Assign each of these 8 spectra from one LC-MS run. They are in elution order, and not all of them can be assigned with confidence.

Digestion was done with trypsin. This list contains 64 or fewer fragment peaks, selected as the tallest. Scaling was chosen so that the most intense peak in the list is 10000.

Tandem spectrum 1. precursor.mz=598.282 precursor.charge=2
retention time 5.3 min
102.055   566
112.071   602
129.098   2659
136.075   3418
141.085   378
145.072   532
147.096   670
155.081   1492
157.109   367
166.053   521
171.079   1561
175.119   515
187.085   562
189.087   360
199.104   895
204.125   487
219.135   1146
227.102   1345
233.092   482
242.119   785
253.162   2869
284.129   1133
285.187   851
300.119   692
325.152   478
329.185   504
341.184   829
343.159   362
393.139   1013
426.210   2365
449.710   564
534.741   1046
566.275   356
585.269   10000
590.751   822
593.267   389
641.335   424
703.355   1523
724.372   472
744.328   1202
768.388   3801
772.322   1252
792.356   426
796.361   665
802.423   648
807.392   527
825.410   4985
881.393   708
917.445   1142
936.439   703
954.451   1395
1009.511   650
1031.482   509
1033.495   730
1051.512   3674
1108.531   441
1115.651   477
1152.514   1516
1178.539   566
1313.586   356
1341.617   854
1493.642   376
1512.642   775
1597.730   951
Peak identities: 703.355 [y6] | 802.423 [y7 +V] | 917.445 [y8 +D] | 1031.482 [y9 +N] | 393.139 [b3 +YND] | 136.075 [immonium Y]
Leading candidate: YNDVAQYHGK isolated at M+1
Assignment confidence: 60%
Precursor neutral mass: 1194.549 Da (M+1 peak)

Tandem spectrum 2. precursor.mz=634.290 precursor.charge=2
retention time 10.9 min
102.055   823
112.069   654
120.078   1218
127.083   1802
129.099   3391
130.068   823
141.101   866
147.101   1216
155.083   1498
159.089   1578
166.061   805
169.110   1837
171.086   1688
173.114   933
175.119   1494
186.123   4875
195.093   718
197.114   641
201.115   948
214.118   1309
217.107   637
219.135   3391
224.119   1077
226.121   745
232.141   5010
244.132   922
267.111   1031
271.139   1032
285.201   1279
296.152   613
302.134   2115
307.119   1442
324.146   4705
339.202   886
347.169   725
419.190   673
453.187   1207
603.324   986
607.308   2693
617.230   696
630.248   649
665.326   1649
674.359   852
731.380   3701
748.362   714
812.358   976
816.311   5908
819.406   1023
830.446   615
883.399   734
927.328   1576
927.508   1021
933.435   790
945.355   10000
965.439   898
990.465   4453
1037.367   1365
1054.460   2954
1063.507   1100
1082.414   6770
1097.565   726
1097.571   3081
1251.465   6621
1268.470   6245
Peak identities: 175.119 [y1 +R] | 419.190 [y3 +DE] | 665.326 [y5 +FV] | 812.358 [y6 +M[+15.9949]] | 883.399 [y7 +A] | 1054.460 [y9 +GN] | 214.118 [b2 +NV] | 271.139 [b3 +G] | 748.362 [y6-CH4SO] | 990.465 [y9-CH4SO] | 186.123 [a2] | 102.055 [immonium E] | 120.078 [immonium F]
Leading candidate: NVGNAM[+15.9949]FVDER
Assignment confidence: 90%
Modified residues: oxidation on M6
Molecular formula: C52H82N16O19S
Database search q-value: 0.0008
Precursor neutral mass: 1266.565 Da

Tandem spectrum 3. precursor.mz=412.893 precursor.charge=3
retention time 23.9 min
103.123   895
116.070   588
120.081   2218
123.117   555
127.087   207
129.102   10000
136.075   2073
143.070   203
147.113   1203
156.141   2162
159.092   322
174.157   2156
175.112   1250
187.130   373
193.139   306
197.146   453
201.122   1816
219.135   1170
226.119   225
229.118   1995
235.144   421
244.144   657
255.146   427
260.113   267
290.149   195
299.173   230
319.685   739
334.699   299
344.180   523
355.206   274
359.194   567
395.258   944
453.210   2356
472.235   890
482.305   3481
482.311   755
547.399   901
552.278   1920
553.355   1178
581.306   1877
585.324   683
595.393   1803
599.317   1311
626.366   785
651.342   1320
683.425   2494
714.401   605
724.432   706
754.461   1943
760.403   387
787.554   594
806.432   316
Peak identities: 290.149 [y2 +DR] | 453.210 [y3 +Y] | 552.278 [y4 +V] | 651.342 [y5 +V] | 472.235 [b4] | 585.324 [b5 +L] | 226.119 [b2-H2O] | 136.075 [immonium Y]
Leading candidate: KDDILVVYDR isolated at M+1
Assignment confidence: 99%
Modified residues: none
Molecular formula: C55H90N14O18
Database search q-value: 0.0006
Precursor neutral mass: 1235.657 Da (M+1 peak)

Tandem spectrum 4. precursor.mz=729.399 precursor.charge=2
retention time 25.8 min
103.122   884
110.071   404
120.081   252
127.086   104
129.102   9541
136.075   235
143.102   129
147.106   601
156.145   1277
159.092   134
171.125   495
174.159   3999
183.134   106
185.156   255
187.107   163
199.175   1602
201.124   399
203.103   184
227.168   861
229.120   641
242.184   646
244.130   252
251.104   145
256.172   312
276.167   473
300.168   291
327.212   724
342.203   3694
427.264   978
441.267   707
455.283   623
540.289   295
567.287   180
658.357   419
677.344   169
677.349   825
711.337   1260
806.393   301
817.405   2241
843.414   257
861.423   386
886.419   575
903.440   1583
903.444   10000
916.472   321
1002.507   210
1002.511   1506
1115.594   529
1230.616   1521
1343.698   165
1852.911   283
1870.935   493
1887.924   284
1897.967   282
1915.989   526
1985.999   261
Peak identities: 540.289 [y4] | 677.349 [y5 +H] | 806.393 [y6 +E] | 903.444 [y7 +P] | 1002.511 [y8 +V] | 1115.594 [y9 +L] | 1230.616 [y10 +D] | 1343.698 [y11 +L] | 342.203 [b3 +ILD] | 455.283 [b4 +L] | 886.419 [y7-NH3] | 110.071 [immonium H]
Leading candidate: ILDLVPEHIHDR isolated at M+1
Assignment confidence: 99%
Modified residues: none
Molecular formula: C65H105N19O19
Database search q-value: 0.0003
Precursor neutral mass: 1456.783 Da (M+1 peak)

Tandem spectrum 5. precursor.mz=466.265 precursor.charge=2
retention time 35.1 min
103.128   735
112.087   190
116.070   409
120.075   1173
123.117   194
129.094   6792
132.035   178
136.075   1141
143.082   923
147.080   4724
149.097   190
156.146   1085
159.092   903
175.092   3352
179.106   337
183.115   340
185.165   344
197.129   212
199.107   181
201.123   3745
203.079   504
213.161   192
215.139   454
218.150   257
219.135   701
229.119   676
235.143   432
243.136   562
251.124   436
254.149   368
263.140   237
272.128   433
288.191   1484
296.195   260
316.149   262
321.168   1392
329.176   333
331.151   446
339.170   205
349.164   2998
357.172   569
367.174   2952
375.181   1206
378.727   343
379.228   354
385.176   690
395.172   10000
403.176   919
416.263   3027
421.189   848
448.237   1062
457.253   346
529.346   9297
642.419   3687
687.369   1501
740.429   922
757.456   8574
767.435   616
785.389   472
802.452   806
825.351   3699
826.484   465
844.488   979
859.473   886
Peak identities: 416.263 [y3 +QLR] | 529.346 [y4 +L] | 642.419 [y5 +L] | 757.456 [y6 +N[+0.9840]] | 379.228 [y6++] | 844.488 [y7 +S] | 403.176 [b4] | 740.429 [y6-NH3] | 826.484 [y7-H2O] | 385.176 [b4-H2O] | 457.253 [prec-H2O++] | 316.149 [int(SN[+0.9840]L)] | 112.087 [immonium R-NH3]
Leading candidate: SSN[+0.9840]LLQLR
Assignment confidence: 98%
Modified residues: deamidation on N3
Molecular formula: C39H70N12O14
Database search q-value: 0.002
Precursor neutral mass: 930.515 Da

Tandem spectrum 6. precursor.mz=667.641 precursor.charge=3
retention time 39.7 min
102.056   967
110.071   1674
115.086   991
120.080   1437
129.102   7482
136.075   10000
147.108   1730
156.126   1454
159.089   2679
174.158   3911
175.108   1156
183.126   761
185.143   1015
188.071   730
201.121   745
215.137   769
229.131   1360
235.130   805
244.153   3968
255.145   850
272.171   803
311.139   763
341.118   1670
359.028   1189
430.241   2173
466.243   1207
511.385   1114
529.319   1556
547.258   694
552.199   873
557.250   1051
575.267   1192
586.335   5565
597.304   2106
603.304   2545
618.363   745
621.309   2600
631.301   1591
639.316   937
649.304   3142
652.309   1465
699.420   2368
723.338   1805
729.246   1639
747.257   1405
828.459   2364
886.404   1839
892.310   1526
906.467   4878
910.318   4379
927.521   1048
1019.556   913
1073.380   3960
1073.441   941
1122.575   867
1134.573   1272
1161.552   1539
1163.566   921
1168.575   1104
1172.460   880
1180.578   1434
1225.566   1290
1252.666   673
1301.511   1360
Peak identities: 272.171 [y2 +PR] | 430.241 [y4 +GT] | 529.319 [y5 +V] | 586.335 [y6 +G] | 699.420 [y7 +L] | 828.459 [y8 +E] | 927.521 [y9 +V] | 747.257 [b6] | 910.318 [b7 +Y] | 1073.380 [b8 +Y] | 1172.460 [b9 +V] | 1301.511 [b10 +E] | 255.145 [y2-NH3] | 729.246 [b6-H2O] | 892.310 [b7-H2O] | 102.056 [immonium E] | 110.071 [immonium H] | 136.075 [immonium Y]
Leading candidate: HDEDYSYYVELGVGTPR isolated at M+1
Assignment confidence: 99%
Modified residues: none
Molecular formula: C89H126N22O31
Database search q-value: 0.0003
Precursor neutral mass: 1999.901 Da (M+1 peak)

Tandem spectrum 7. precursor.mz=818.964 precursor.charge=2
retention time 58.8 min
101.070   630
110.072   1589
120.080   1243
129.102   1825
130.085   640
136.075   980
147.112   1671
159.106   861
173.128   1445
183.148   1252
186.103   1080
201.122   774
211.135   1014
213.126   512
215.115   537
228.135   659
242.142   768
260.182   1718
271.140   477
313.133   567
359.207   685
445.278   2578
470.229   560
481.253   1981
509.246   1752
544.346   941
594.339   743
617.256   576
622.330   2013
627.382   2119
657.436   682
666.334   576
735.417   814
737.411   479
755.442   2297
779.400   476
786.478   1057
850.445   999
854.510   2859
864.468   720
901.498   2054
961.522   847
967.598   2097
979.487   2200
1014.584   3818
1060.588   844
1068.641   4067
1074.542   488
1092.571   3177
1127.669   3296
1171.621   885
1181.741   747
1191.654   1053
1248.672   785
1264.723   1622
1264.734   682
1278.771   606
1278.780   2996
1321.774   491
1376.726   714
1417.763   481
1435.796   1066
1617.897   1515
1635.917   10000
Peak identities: 147.112 [y1 +K] | 445.278 [y4 +GQL] | 544.346 [y5 +V] | 657.436 [y6 +L] | 786.478 [y7 +E] | 901.498 [y8 +D] | 1014.584 [y9 +L] | 1127.669 [y10 +L] | 1264.723 [y11 +H] | 1321.774 [y12 +G] | 1435.796 [y13 +N] | 201.122 [b2 +SL] | 509.246 [b5 +NGH] | 622.330 [b6 +L] | 735.417 [b7 +L] | 850.445 [b8 +D] | 979.487 [b9 +E] | 1092.571 [b10 +L] | 1191.654 [b11 +V] | 1248.672 [b12 +G] | 1376.726 [b13 +Q] | 129.102 [y1-H2O] | 130.085 [y1-NH3] | 1417.763 [y13-H2O] | 359.207 [b7-H2O++] | 1074.542 [b10-H2O] | 173.128 [a2] | 481.253 [a5] | 594.339 [a6] | 1635.917 [prec] | 228.135 [int(LN)] | 101.070 [immonium Q] | 110.072 [immonium H]
Leading candidate: SLNGHLLDELVGQLK isolated at M+1
Assignment confidence: 90%
Modified residues: none
Molecular formula: C72H122N20O23
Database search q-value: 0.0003
Precursor neutral mass: 1635.913 Da (M+1 peak)

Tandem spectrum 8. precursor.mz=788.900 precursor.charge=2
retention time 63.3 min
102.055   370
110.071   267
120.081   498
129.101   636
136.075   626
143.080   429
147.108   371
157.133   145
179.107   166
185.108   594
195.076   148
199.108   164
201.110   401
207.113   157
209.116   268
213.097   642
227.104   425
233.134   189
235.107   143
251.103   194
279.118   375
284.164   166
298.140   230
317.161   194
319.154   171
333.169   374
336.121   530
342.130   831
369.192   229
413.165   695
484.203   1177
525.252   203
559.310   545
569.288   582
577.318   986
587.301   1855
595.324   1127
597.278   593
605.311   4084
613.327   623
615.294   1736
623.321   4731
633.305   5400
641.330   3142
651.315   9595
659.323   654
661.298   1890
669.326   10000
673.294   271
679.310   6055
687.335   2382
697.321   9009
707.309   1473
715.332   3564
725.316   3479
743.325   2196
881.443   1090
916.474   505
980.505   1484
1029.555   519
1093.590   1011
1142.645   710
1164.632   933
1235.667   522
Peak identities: no assignments
Leading candidate: no confident match
Precursor neutral mass: 1575.785 Da